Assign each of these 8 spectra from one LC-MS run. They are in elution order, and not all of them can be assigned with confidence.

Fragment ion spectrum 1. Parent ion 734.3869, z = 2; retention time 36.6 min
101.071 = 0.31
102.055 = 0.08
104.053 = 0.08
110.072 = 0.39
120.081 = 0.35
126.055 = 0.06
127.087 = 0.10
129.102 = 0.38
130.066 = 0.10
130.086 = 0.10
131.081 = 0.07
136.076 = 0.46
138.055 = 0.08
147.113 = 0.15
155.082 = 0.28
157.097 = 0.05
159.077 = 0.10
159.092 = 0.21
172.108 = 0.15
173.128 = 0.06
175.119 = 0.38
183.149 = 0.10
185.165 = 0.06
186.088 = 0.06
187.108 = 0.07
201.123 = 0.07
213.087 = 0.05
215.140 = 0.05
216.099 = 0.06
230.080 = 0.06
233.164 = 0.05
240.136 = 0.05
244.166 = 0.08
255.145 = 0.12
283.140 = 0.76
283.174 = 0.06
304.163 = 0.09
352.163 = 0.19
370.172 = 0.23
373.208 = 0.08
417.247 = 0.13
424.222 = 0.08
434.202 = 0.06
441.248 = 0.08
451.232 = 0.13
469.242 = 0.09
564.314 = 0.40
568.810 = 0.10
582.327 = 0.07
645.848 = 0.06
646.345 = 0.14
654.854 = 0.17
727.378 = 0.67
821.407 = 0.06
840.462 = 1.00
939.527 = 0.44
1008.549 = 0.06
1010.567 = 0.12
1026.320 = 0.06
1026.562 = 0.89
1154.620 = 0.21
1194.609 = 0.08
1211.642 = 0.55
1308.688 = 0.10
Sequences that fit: {"ASPGQSVLYFIER with an M+1 precursor": "near certain"}
Matched peaks:
101.071: Q immonium
102.055: E immonium
120.081: F immonium
127.087: int PG-CO
131.081: a2
136.076: Y immonium
155.082: int PG
159.077: b2
175.119: y1
186.088: int GQ
187.108: int SV
216.099: int QS
283.140: int PGQ
304.163: y2
370.172: int SPGQ
417.247: y3
424.222: int LYF
469.242: int PGQSV
564.314: y4
568.810: y9-H2O++
582.327: int PGQSVL
645.848: y11-H2O++
646.345: y11-NH3++
654.854: y11++
727.378: y5
840.462: y6
939.527: y7
1008.549: y8-H2O
1026.562: y8
1154.620: y9
1194.609: y10-NH3
1211.642: y10
1308.688: y11

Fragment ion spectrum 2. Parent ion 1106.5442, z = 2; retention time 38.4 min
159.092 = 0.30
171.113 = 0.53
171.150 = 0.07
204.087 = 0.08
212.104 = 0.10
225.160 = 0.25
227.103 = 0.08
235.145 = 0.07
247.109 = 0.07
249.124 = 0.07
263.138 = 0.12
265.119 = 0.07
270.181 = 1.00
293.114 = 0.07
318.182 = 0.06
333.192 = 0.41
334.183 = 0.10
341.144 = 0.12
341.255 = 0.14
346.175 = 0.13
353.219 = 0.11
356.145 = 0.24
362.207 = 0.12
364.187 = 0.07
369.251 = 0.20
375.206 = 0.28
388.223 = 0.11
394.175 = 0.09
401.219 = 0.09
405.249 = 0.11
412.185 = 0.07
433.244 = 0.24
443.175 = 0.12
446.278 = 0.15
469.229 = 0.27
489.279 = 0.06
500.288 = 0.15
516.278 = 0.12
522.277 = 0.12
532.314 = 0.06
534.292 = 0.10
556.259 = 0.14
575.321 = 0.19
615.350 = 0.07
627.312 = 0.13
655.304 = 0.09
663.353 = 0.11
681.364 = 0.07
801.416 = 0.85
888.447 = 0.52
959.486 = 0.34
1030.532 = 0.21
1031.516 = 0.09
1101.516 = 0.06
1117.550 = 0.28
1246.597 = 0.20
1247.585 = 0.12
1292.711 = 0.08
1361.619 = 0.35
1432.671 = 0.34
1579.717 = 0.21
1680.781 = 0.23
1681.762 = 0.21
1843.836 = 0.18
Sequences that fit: {"VAVVYTFADESAASPQ[Deamidated]EIWK": "near certain"}
Matched peaks:
159.092: W immonium
171.113: b2
227.103: int PQ[Deamidated]
235.145: int VY-CO
247.109: int YT-H2O
249.124: int TF
263.138: int VY
265.119: int YT
270.181: b3
333.192: y2
341.255: a4
346.175: int VYT-H2O
356.145: int PQ[Deamidated]E
362.207: int VVY
364.187: int VYT
369.251: b4
394.175: int YTF-H2O
412.185: int YTF
433.244: int AVVY
443.175: int SPQ[Deamidated]E
446.278: y3
469.229: int PQ[Deamidated]EI
532.314: b5
575.321: y4
615.350: b6-H2O
801.416: y6
888.447: y7
959.486: y8
1030.532: y9
1117.550: y10
1246.597: y11
1361.619: y12
1432.671: y13
1579.717: y14
1680.781: y15
1843.836: y16

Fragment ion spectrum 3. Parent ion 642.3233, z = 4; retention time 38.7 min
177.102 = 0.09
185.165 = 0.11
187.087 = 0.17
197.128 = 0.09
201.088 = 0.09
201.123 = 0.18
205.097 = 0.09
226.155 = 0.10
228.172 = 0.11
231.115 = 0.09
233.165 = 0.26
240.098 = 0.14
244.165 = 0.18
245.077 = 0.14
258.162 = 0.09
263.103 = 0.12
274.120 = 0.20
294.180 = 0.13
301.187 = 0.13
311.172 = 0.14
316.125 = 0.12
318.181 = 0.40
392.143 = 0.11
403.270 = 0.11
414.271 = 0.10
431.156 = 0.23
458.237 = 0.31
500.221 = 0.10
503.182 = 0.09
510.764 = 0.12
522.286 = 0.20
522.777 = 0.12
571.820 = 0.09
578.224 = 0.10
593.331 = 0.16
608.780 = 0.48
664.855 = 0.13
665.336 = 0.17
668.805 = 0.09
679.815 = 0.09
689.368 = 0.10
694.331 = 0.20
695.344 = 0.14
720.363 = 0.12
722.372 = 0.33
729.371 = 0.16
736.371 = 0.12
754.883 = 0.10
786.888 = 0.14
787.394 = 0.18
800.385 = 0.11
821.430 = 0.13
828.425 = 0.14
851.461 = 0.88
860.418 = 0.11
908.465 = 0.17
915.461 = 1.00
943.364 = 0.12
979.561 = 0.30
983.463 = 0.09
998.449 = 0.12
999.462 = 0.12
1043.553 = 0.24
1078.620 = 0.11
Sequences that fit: {"LGFLSAEQFDEWVKPEQM[Oxidation]LGPK with an M+1 precursor": "near certain"}
Matched peaks:
226.155: y2-H2O
244.165: y2
301.187: y3
318.181: b3
392.143: int FDE
414.271: y4
431.156: int DEW
458.237: y8++
522.286: y9++
571.820: y10++
578.224: int FDEW
664.855: y11++
689.368: y6
720.363: y12-H2O++
729.371: y12++
786.888: y13++
787.394: y13++ M+1
828.425: b8-H2O
851.461: y8-CH4SO
860.418: y14++
915.461: y8
979.561: y9-CH4SO
1043.553: y9
1078.620: y10-CH4SO

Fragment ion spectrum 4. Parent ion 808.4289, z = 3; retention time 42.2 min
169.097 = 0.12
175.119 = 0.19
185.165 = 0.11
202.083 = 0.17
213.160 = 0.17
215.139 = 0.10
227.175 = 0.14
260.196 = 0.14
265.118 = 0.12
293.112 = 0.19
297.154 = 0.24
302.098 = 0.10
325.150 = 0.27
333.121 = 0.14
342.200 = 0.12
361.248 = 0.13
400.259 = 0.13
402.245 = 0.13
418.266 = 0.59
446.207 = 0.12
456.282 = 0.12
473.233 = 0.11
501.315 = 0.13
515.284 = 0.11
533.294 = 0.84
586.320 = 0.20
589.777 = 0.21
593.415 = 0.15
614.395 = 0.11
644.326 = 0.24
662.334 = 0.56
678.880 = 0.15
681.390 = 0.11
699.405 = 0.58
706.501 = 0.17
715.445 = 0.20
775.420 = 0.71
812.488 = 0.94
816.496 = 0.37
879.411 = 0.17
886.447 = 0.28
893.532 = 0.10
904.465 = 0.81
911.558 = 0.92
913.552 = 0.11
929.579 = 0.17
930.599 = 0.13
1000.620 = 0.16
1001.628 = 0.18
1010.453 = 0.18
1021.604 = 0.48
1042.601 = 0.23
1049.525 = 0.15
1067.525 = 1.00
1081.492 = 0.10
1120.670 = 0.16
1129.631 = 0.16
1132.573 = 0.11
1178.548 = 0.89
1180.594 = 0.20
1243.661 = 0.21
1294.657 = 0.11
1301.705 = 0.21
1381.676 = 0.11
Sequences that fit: {"LGSK[Methyl]DELLRHEDVSIDVTLNR": "long shot", "LGSKD[Methyl]ELLRHEDVSIDVTLNR": "long shot", "SGGLLSFIRAFGLM[Oxidation]PEDGRLNR with an M+1 precursor": "long shot"}
Matched peaks (top candidate):
175.119: y1
400.259: b4
402.245: y3
515.284: b5
644.326: b6

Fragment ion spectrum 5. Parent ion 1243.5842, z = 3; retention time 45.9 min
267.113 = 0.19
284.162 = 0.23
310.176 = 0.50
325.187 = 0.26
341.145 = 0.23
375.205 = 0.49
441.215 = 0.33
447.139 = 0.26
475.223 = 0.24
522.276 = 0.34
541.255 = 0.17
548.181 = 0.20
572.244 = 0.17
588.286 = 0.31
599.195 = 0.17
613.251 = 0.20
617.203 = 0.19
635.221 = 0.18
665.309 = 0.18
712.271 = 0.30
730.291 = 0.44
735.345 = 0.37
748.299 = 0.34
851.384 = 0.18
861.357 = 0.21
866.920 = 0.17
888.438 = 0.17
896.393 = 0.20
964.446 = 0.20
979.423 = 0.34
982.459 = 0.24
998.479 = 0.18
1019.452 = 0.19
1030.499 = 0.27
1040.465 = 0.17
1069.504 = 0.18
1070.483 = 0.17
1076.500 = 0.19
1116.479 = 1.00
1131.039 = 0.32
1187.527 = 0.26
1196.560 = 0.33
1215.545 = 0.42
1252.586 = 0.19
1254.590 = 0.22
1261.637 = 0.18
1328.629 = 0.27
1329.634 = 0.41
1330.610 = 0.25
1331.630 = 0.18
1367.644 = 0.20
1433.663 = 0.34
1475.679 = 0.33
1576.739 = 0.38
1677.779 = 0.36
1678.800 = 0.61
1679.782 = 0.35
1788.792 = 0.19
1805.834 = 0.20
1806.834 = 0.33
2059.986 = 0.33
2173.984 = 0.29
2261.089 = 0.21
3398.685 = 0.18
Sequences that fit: {"ISTSEDDIMTEIMSNGPVQ[Deamidated]TTFLVHEDFFMYK with an M+2 precursor": "toss-up", "ISTSEDDIMTEIMSNGPVQTTFLVHEDFFMYK with an M+3 precursor": "long shot", "ISTSEDDIMTEIMSN[Deamidated]GPVQTTFLVHEDFFMYK with an M+2 precursor": "long shot"}
Deamidation and a 13C precursor both add about 1 Da.
Matched peaks (top candidate):
284.162: b3-H2O
310.176: y2
441.215: y3
447.139: int SEDD
475.223: int IMTE
588.286: y4
730.291: b7-H2O
735.345: y5
748.299: b7
979.423: y7
1030.499: y17++
1116.479: y8
1131.039: y19++
1187.527: y20-H2O++
1196.560: y20++
1215.545: y9
1328.629: y10
1329.634: y10 M+1
1433.663: y24++
1475.679: y11
1576.739: y12
1677.779: y13
1806.834: y14
2059.986: y17
2173.984: y18
2261.089: y19

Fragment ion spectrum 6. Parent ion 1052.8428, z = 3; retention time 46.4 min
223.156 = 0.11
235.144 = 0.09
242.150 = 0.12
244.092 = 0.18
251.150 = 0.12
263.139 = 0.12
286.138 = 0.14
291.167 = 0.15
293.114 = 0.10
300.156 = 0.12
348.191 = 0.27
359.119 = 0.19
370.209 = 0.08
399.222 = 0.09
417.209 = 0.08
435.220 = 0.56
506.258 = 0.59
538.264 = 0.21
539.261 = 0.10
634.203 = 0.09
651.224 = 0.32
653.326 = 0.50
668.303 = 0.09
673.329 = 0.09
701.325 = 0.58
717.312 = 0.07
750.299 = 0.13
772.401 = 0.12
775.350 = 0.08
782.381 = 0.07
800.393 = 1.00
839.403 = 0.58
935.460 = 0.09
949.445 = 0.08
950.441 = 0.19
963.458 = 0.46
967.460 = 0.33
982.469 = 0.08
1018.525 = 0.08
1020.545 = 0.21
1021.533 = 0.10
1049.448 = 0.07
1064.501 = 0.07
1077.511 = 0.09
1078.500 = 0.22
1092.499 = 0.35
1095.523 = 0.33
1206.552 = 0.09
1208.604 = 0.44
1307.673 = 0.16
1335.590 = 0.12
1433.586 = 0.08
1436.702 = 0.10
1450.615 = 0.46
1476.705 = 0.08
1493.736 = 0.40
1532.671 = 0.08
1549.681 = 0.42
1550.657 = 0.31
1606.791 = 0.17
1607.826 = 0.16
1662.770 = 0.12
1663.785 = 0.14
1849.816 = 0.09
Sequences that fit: {"HIDTAYVYENEDVIGEVLQQWFASGSGK with an M+1 precursor": "near certain"}
Matched peaks:
223.156: a2
235.144: int YV-CO
242.150: int LQ
244.092: int EN
251.150: b2
263.139: int YV
286.138: int GEV
291.167: y3
293.114: int YE
300.156: int IGE
348.191: y4
359.119: int NED
370.209: int LQQ
399.222: int VIGE
417.209: y5-H2O
435.220: y5
506.258: y6
538.264: b5
539.261: y10-H2O++
653.326: y7
668.303: b11++
673.329: a6
701.325: b6
772.401: a7
775.350: b13++
782.381: b7-H2O
800.393: b7
839.403: y8
935.460: a8
949.445: y9-H2O
950.441: y9-NH3
963.458: b8
967.460: y9
1064.501: a9
1077.511: y10-H2O
1078.500: y10-NH3
1092.499: b9
1095.523: y10
1206.552: b10
1208.604: y11
1307.673: y12
1335.590: b11
1433.586: b12-NH3
1436.702: y13
1450.615: b12
1476.705: b26++
1493.736: y14
1532.671: b13-NH3
1549.681: b13
1662.770: b14
1663.785: b14 M+1

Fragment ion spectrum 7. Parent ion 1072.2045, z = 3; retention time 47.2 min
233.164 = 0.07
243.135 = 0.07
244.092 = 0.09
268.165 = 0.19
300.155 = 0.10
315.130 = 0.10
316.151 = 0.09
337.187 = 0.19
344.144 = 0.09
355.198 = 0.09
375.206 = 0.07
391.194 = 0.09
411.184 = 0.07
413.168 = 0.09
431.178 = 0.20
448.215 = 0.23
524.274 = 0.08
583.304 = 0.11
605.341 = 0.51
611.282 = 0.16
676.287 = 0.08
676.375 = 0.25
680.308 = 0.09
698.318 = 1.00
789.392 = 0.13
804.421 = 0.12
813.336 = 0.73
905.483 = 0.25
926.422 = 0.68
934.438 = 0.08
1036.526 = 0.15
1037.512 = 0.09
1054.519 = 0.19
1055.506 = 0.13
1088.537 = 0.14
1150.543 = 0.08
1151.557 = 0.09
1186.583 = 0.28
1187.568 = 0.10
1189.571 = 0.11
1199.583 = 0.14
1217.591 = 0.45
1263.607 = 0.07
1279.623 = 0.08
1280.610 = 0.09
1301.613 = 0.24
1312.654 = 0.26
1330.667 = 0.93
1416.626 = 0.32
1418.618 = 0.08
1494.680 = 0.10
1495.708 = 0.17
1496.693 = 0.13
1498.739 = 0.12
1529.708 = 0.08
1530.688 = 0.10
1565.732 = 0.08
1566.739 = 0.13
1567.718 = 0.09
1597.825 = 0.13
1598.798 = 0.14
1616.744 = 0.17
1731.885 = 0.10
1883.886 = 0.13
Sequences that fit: {"AIQ[Deamidated]DLLDFHYIPAVSLDDIFIDSYGTDR with an M+1 precursor": "very likely"}
Matched peaks:
243.135: int IQ[Deamidated]
268.165: int PAV
316.151: int SLD
344.144: int LDD
355.198: int PAVS
391.194: y3
411.184: b4-H2O
431.178: int SLDD
448.215: y4
524.274: b5-H2O
611.282: y5
680.308: y6-H2O
698.318: y6
813.336: y7
926.422: y8
1054.519: b9
1186.583: y10
1199.583: b10-H2O
1217.591: b10
1301.613: y11
1312.654: b11-H2O
1330.667: b11
1416.626: y12
1498.739: b13
1529.708: y13
1597.825: b14
1616.744: y14
1883.886: y17

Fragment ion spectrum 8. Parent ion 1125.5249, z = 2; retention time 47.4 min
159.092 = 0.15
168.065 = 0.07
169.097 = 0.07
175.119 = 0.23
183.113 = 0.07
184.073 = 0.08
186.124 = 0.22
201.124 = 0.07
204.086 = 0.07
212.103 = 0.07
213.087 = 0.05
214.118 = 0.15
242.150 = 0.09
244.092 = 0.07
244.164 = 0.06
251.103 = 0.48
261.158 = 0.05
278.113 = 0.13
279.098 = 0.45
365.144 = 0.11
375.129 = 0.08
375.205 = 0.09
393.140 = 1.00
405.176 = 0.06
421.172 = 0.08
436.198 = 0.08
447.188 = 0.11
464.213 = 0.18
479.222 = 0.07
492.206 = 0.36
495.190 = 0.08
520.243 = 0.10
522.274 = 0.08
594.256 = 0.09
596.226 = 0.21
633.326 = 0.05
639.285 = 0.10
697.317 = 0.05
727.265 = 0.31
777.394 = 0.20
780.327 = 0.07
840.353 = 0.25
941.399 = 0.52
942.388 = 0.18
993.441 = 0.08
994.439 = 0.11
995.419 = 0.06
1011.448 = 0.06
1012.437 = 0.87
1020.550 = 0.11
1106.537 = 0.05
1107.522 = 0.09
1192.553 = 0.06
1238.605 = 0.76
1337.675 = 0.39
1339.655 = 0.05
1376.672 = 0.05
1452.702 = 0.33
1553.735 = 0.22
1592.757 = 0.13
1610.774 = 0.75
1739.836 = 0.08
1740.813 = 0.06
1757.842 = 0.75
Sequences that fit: {"DYNVFGTDVIIATLMC[Carbamidomethyl]C[Carbamidomethyl]TR with an M+1 precursor": "near certain"}
Matched peaks:
175.119: y1
186.124: int NV-CO
214.118: int NV
251.103: a2
278.113: int YN
279.098: b2
365.144: a3
375.129: b3-H2O
393.140: b3
421.172: int FGTD
436.198: y3
464.213: a4
492.206: b4
596.226: y4
727.265: y5
780.327: b7-NH3
840.353: y6
941.399: y7
993.441: b9-H2O
994.439: b9-H2O M+1
995.419: y8-NH3
1011.448: b9
1012.437: y8
1107.522: y9-H2O
1238.605: y10
1337.675: y11
1452.702: y12
1553.735: y13
1592.757: y14-H2O
1610.774: y14
1739.836: y15-H2O
1740.813: y15-NH3
1757.842: y15

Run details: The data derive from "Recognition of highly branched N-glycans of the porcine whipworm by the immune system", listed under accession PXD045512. The analysed material came from Trichuris suis. Digest: trypsin. Spectra from Q Exactive.